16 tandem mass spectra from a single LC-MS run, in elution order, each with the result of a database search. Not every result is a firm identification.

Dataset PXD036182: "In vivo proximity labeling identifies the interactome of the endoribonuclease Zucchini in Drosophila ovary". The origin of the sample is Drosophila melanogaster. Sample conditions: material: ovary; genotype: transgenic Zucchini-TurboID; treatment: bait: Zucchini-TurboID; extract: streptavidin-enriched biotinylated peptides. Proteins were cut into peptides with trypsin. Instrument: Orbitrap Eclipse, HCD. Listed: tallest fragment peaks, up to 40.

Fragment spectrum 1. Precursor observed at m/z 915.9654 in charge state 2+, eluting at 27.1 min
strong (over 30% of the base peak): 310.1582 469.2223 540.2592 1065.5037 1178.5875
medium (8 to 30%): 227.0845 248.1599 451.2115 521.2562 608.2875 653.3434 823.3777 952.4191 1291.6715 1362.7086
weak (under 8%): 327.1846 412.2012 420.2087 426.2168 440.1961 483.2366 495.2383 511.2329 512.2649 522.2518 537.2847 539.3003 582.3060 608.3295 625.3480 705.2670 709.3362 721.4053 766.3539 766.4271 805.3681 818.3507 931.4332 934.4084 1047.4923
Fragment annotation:
248.1599 → y2 +TK
420.2087 → y4 +GD
521.2562 → y5 +T
608.2875 → y6 +S
709.3362 → y7 +T
766.3539 → y8 +G
823.3777 → y9 +G
952.4191 → y10 +E
1065.5037 → y11 +I
1178.5875 → y12 +I
1291.6715 → y13 +I
1362.7086 → y14 +A
469.2223 → b3 +GGK[Biotin]
540.2592 → b4 +A
653.3434 → b5 +I
766.4271 → b6 +I
805.3681 → y9-18
934.4084 → y10-18
1047.4923 → y11-18
451.2115 → b3-18
522.2518 → b4-18
512.2649 → a4
625.3480 → a5
412.2012 → GK[Biotin] internal
426.2168 → K[Biotin]A internal
483.2366 → GK[Biotin]A internal
539.3003 → K[Biotin]AI internal
Peptide call: GGK[Biotin]AIIIEGGTSTGDTK
How sure: fairly high, 90%
Mods: biotinylation on K3
Calculated monoisotopic mass: 1829.9193 Da
Error: -1.7 ppm
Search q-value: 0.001

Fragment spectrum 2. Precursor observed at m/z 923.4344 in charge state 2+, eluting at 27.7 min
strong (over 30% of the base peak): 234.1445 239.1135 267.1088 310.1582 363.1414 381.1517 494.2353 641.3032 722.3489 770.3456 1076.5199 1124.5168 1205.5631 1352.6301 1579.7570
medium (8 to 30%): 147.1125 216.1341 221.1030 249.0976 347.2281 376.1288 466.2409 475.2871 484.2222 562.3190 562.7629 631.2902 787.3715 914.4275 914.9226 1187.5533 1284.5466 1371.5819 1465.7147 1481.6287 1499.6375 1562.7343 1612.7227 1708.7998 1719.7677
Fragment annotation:
147.1125 → y1 +K
234.1445 → y2 +S
347.2281 → y3 +L
475.2871 → y4 +Q
562.3190 → y5 +S
722.3489 → y6 +C[Carbamidomethyl]
1076.5199 → y7 +K[Biotin]
1205.5631 → y8 +E
1352.6301 → y9 +F
1465.7147 → y10 +I
1579.7570 → y11 +N
1708.7998 → y12 +E
267.1088 → b2 +HE
381.1517 → b3 +N
494.2353 → b4 +I
641.3032 → b5 +F
770.3456 → b6 +E
1124.5168 → b7 +K[Biotin]
562.7629 → b7^2+
1284.5466 → b8 +C[Carbamidomethyl]
1371.5819 → b9 +S
1499.6375 → b10 +Q
1612.7227 → b11 +L
216.1341 → y2-18
1187.5533 → y8-18
1562.7343 → y11-17
249.0976 → b2-18
363.1414 → b3-18
1481.6287 → b10-18
239.1135 → a2
466.2409 → a4
914.4275 → parent-18^2+
914.9226 → parent-17^2+
376.1288 → C[Carbamidomethyl]SQ internal
484.2222 → EK[Biotin] internal
631.2902 → FEK[Biotin] internal
Peptide call: HENIFEK[Biotin]C[Carbamidomethyl]SQLSK
How sure: fairly high, 90%
Mods: biotinylation on K7 and carbamidomethylation on C8
Calculated monoisotopic mass: 1844.8549 Da
Error: -0.4 ppm
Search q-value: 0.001
Protein: Isoleucine--tRNA ligase, cytoplasmic (IleRS, Q8MSW0)

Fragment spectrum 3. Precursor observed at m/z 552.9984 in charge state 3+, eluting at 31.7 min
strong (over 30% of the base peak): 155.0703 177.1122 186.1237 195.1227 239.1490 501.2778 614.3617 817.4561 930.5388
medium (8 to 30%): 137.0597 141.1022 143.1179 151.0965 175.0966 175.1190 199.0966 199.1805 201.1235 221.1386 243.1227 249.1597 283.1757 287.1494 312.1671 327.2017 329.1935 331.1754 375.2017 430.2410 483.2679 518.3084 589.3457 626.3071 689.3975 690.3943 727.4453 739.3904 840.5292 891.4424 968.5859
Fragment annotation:
175.1190 → y1 +R
329.1935 → y3 +PG
430.2410 → y4 +T
501.2778 → y5 +A
614.3617 → y6 +I
727.4453 → y7 +I
840.5292 → y8 +L
968.5859 → y9 +Q
689.3975 → b5
817.4561 → b6 +Q
930.5388 → b7 +L
312.1671 → y3-17
483.2679 → y5-18
143.1179 → a1
Peptide call: [Carbamidomethyl]-IYQKVQLIIATPGR
How sure: low, 60%
Competing matches: IYQK[Carbamidomethyl]VQLIIATPGR - very low, 10%
Same sequence; the site is what is uncertain.

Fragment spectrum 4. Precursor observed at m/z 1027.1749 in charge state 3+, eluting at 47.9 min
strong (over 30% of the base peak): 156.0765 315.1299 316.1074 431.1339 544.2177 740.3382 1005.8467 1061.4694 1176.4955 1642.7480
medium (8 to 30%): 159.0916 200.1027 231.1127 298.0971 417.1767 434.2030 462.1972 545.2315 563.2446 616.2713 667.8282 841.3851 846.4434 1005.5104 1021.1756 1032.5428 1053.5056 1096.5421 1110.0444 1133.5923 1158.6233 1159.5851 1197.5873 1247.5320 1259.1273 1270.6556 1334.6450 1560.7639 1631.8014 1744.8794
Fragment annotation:
1096.5421 → y10
1197.5873 → y11 +T
1334.6450 → y12 +H
667.8282 → y12^2+
1560.7639 → b15
1631.8014 → b16 +A
1744.8794 → b17 +I
846.4434 → y8-64
1032.5428 → y10-64
1133.5923 → y11-64
1270.6556 → y12-64
1005.5104 → parent-64^3+
1021.1756 → parent-17^3+
1005.8467 → parent-64^3+ M+1
Peptide call: NTLTGLARGDAEFVDAIHTSVYGM[Oxidation]GTPIR as its M+1 isotope
How sure: low, 55%

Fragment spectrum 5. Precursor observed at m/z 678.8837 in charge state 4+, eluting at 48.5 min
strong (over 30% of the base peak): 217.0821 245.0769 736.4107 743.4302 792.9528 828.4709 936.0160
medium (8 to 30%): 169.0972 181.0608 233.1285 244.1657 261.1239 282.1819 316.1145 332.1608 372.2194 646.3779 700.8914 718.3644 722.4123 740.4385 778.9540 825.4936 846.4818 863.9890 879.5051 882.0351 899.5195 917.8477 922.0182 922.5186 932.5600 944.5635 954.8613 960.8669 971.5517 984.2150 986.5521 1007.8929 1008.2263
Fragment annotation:
646.3779 → y6
743.4302 → y7 +P
372.2194 → y7^2+
899.5195 → y9 +GV
986.5521 → y10 +S
700.8914 → b12^2+
736.4107 → b13^2+ +A
792.9528 → b14^2+ +I
828.4709 → b15^2+ +A
863.9890 → b16^2+ +A
936.0160 → b18^2+ +SG
169.0972 → PA internal
217.0821 → Q[Deamidated]S internal
282.1819 → PAL internal
Peptide call: VNVNQRRYALVSAIAASGVPALVQ[Deamidated]SK
How sure: medium, 80%

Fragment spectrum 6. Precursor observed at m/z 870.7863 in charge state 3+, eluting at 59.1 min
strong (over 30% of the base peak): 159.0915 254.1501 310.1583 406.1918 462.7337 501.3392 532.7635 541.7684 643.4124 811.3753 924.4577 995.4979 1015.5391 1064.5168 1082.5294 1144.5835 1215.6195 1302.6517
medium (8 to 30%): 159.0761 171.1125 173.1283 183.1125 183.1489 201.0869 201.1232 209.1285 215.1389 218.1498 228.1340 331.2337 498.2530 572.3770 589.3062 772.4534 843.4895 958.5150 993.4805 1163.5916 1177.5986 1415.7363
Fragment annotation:
218.1498 → y2 +AK
331.2337 → y3 +L
501.3392 → y5 +GL
572.3770 → y6 +A
643.4124 → y7 +A
772.4534 → y8 +E
843.4895 → y9 +A
958.5150 → y10 +D
1015.5391 → y11 +G
1144.5835 → y12 +E
1215.6195 → y13 +A
1302.6517 → y14 +S
1415.7363 → y15 +I
201.0869 → b2 +AE
811.3753 → b5 +QQK[Biotin]
406.1918 → b5^2+
924.4577 → b6 +L
462.7337 → b6^2+
995.4979 → b7 +A
498.2530 → b7^2+
1082.5294 → b8 +S
541.7684 → b8^2+
201.1232 → y2-17
1064.5168 → b8-18
532.7635 → b8-18^2+
1177.5986 → b9-18
589.3062 → b9-18^2+
159.0761 → AS internal
171.1125 → GL internal
Peptide call: AEQQK[Biotin]LASIISAEGDAEAAGLLAK
How sure: fairly high, 90%
Mods: biotinylation on K5
Calculated monoisotopic mass: 2609.3371 Da
Error: +0.0 ppm
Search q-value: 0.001
Protein: Prohibitin 1 (Phb1, P24156)

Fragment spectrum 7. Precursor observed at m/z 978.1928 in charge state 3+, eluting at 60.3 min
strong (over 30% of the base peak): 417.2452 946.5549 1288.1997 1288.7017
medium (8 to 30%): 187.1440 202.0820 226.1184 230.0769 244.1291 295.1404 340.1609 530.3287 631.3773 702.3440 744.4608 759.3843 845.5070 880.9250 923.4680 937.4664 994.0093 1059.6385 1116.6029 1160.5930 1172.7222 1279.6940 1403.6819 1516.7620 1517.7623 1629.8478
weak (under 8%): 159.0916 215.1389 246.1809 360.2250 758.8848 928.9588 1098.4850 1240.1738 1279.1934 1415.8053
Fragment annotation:
246.1809 → y2 +VK
360.2250 → y3 +N
417.2452 → y4 +G
530.3287 → y5 +I
631.3773 → y6 +T
744.4608 → y7 +L
845.5070 → y8 +T
946.5549 → y9 +T
1059.6385 → y10 +I
1172.7222 → y11 +L
1415.8053 → y13 +NE
1288.1997 → y23^2+
230.0769 → b2 +[Carbamidomethyl]-GD
1517.7623 → b13
759.3843 → b13^2+
880.9250 → b15^2+ +NE
937.4664 → b16^2+ +L
994.0093 → b17^2+ +I
1279.1934 → y23-18^2+
1279.6940 → y23-17^2+
340.1609 → b3-18
928.9588 → b16-17^2+
202.0820 → a2
187.1440 → TI-28 internal
215.1389 → TI internal
244.1291 → DK internal
1288.7017 → y23^2+ M+1
Peptide call: [Carbamidomethyl]-GDKPTTIVREFTDNELITTLTIGNVK
How sure: low, 55%
Competing matches: GD[Carbamidomethyl]KPTTIVREFTDNELITTLTIGNVK - very low, 10%; GDK[Carbamidomethyl]PTTIVREFTDNELITTLTIGNVK - very low, 5%
Same sequence; the site is what is uncertain.

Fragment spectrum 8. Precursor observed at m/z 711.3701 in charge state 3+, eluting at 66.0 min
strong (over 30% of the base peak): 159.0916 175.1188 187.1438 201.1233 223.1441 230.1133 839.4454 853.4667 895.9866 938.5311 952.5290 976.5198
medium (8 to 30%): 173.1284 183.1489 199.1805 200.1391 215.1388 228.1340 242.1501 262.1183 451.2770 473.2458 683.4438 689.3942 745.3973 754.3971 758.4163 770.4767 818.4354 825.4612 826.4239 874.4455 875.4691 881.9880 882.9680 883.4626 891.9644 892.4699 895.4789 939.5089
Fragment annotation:
175.1188 → y1 +R
689.3942 → y6
875.4691 → y7 +W
976.5198 → y8 +T
228.1340 → a2
159.0916 → imm(W)
Peptide call: [Carbamidomethyl]-TPGQMLIAGMVTWDLTGKR
How sure: very low, 25%

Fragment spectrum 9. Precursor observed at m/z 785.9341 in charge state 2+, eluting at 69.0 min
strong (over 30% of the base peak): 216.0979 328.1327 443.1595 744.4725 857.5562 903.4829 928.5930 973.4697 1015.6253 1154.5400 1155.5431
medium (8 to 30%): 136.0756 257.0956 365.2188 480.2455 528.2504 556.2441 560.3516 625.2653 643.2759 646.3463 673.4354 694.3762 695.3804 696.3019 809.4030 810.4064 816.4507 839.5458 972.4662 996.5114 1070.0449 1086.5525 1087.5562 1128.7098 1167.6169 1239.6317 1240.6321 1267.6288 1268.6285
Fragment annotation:
560.3516 → y5
673.4354 → y6 +L
744.4725 → y7 +A
857.5562 → y8 +L
928.5930 → y9 +A
1015.6253 → y10 +S
1128.7098 → y11 +L
257.0956 → b2 +C[Pyro-carbamidomethyl]I
328.1327 → b3 +A
443.1595 → b4 +D
556.2441 → b5 +L
643.2759 → b6 +S
1167.6169 → b11
839.5458 → y8-18
625.2653 → b6-18
696.3019 → b7-18
528.2504 → a5
Peptide call: C[Pyro-carbamidomethyl]IADLSALALRVKSA
How sure: medium, 75%

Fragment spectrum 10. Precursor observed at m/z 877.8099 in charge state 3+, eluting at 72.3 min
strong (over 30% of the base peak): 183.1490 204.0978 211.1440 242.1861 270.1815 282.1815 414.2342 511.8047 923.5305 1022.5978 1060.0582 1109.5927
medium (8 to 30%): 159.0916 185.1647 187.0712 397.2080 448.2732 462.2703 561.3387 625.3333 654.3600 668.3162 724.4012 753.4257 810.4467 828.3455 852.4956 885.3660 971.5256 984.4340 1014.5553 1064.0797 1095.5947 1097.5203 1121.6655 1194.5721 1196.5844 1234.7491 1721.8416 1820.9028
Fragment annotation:
810.4467 → b7
923.5305 → b8 +L
1022.5978 → b9 +V
1121.6655 → b10 +V
185.1647 → a2
Peptide call: LVPIVQC[Carbamidomethyl]LVVFGC[Carbamidomethyl]DINLKN[Deamidated]KDGK as its M+1 isotope
How sure: very low, 15%
Competing matches: LVPIVQC[Carbamidomethyl]LVVFGC[Carbamidomethyl]DIN[Deamidated]LKNKDGK as its M+1 isotope - very low, 10%; LPVTNGNSSGTASPKIEKPLMPPPAK - very low, 5%; LVPIVQC[Carbamidomethyl]LVVFGC[Carbamidomethyl]DINLKNKDGK as its M+2 isotope - very low, 5%

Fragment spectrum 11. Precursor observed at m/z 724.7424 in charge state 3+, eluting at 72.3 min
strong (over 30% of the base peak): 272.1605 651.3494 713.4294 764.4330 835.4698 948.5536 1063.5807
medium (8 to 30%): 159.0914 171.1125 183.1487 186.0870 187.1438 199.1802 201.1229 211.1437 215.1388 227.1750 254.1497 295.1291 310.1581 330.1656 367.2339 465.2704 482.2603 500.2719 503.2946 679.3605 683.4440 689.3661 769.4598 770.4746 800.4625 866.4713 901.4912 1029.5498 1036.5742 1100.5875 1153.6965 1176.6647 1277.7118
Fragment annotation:
503.2946 → y4
713.4294 → y6 +PI
901.4912 → y8 +GM
1029.5498 → y9 +Q
1100.5875 → y10 +A
227.1750 → b2 +LI
199.1802 → a2
Peptide call: LILC[Carbamidomethyl]ASLISVAQGMPIISQR as its M+2 isotope
How sure: fairly high, 90%
Mods: carbamidomethylation on C4
Calculated monoisotopic mass: 2169.2014 Da
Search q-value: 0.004
Protein: LD23868p (Dmel\CG16721, Q9W461)

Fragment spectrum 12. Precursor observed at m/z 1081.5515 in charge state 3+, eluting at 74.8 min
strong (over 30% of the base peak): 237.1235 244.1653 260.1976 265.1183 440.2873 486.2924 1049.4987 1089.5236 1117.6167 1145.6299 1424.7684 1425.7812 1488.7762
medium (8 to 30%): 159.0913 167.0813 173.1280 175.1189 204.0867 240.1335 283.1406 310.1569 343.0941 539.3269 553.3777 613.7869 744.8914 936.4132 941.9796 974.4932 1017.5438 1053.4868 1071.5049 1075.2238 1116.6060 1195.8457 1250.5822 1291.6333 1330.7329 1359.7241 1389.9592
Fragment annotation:
244.1653 → y2 +PK
440.2873 → y4 +PV
1488.7762 → y13
744.8914 → y13^2+
265.1183 → b2 +TY
1089.5236 → b9
974.4932 → y8-18
1424.7684 → y13-64
1071.5049 → b9-18
237.1235 → a2
1425.7812 → y13-64 M+1
Peptide call: TYLFTYSNVYTSISIPSLAQM[Oxidation]YELPVPK as its M+1 isotope
How sure: low, 60%

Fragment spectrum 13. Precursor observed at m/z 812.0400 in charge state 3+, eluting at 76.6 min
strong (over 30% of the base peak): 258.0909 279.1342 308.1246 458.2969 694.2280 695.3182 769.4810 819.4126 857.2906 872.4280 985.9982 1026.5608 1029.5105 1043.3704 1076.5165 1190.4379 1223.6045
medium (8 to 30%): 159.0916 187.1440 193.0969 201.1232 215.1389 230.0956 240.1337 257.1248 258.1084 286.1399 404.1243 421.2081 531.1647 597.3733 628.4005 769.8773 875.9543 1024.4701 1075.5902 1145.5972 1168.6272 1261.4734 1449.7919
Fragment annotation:
458.2969 → y4
769.4810 → y7 +PLT
1026.5608 → y9 +PC[Carbamidomethyl]
531.1647 → b4
694.2280 → b5 +Y
857.2906 → b6 +Y
1043.3704 → b7 +W
1190.4379 → b8 +F
1261.4734 → b9 +A
159.0916 → imm(W)
Peptide call: C[Pyro-carbamidomethyl]HSYYYWFAFPC[Carbamidomethyl]PLTPTLK
How sure: medium, 70%

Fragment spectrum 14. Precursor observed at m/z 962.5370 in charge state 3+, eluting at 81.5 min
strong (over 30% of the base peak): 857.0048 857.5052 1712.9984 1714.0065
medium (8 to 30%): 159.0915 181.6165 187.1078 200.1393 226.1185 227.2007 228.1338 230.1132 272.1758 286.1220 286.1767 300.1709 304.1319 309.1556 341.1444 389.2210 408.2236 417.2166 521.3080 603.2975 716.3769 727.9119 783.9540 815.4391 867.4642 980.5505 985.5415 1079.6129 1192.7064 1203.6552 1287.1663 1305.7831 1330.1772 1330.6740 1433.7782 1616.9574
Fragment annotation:
867.4642 → y7
980.5505 → y8 +L
1079.6129 → y9 +V
1192.7064 → y10 +L
1305.7831 → y11 +L
1712.9984 → y15
857.0048 → y15^2+
304.1319 → b3 +MTA
417.2166 → b4 +L
603.2975 → b5 +W
716.3769 → b6 +L
815.4391 → b7 +V
286.1220 → b3-18
389.2210 → a4
187.1078 → SV internal
200.1393 → LN-28 internal
228.1338 → LN internal
272.1758 → LW-28 internal
286.1767 → TAL internal
300.1709 → LW internal
309.1556 → PPN internal
408.2236 → VPPN internal
521.3080 → PPNVL internal
159.0915 → imm(W)
857.5052 → y15^2+ M+1
1714.0065 → y15 M+1
Peptide call: MTALWLVN[Deamidated]GSVPPNVLLVLNNEHLIK
How sure: medium, 70%
Competing matches: MTALWLVNGSVPPN[Deamidated]VLLVLNNEHLIK - very low, 20%
Same sequence; the site is what is uncertain.
Protein: Protein krasavietz (kra, Q9VNE2)

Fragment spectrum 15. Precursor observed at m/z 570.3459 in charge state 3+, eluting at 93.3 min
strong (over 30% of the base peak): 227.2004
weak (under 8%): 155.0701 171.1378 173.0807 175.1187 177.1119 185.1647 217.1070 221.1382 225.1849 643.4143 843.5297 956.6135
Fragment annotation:
175.1187 → y1 +R
643.4143 → y5
843.5297 → y7 +SI
956.6135 → y8 +I
185.1647 → a2
Peptide call: LVESNPLISIEILLR
How sure: fairly high, 90%
Mods: none
Calculated monoisotopic mass: 1708.0135 Da
Error: +1.4 ppm
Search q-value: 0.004
Protein: CCR4-NOT transcription complex subunit 11 (Not11, Q8MLP8)
Peptide ends: one end was not made by the enzyme

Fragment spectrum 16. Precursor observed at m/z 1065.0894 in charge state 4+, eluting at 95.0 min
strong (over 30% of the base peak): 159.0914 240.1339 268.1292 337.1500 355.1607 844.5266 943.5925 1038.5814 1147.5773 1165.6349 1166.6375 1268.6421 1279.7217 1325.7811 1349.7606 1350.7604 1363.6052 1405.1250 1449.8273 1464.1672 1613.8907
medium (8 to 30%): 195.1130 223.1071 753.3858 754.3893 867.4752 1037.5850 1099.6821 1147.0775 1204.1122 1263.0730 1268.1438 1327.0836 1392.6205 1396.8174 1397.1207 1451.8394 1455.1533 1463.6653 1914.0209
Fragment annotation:
844.5266 → y7
943.5925 → y8 +V
1099.6821 → y10 +GV
1325.7811 → y12 +PE
1396.8174 → y13 +A
1147.0775 → b20^2+
1268.1438 → b22^2+ +LE
1147.5773 → b20^2+ M+1
1268.6421 → b22^2+ M+1
Peptide call: YVAEC[Carbamidomethyl]LPKYVQKVQLTAGDELEVLIAPEGVVPVLQFLK as its M+1 isotope
How sure: low, 60%